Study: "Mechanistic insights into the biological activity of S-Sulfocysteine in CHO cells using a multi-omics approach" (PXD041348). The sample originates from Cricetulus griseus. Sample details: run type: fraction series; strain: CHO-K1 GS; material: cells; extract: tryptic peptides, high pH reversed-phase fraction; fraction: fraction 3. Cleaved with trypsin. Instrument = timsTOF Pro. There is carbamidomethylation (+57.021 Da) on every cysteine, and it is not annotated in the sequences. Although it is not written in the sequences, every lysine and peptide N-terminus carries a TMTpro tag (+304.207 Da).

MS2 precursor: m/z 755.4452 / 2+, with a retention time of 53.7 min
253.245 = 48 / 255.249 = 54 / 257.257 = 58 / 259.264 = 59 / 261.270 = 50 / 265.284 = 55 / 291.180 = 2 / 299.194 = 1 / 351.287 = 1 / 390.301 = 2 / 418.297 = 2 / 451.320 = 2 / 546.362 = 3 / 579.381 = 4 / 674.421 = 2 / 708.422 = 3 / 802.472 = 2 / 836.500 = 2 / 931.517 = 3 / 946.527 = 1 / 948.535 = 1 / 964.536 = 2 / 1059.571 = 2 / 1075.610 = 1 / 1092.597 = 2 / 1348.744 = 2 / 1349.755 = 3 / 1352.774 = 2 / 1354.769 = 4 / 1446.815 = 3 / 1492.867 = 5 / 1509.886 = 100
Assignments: 451.320 y1 +K, 579.381 y2 +Q, 708.422 y3 +E, 964.536 y5 +QQ, 1092.597 y6 +Q, 418.297 b1 +I, 546.362 b2 +Q, 674.421 b3 +Q, 802.472 b4 +Q, 931.517 b5 +E, 1059.571 b6 +Q, 946.527 y5-H2O, 390.301 a1, 1509.886 precursor
Proposed peptides: {"IQQQEQK": "90%"}
Formula: C53[13C]14H114N14[15N]4O20